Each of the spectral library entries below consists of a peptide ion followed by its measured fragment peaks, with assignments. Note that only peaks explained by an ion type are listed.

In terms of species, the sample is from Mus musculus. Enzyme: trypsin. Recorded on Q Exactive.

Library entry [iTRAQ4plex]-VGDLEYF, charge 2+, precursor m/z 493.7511
102.055; 101 "Imm-E" | 120.081; 713 "Imm-F" | 136.076; 1000 "Imm-Y" | 145.108; 183 "intact tag" | 166.086; 572 "y1" | 216.182; 42 "a1" | 229.118; 23 "int(DL)" | 244.177; 82 "b1" | 301.199; 35 "b2" | 329.149; 64 "y2"
416.226; 853 "b3" | 501.315; 53 "a4" | 529.311; 409 "b4" | 630.359; 122 "a5" | 658.354; 484 "b5" | 793.419; 27 "a6" | 821.415; 25 "b6"
Conf.: good, 95%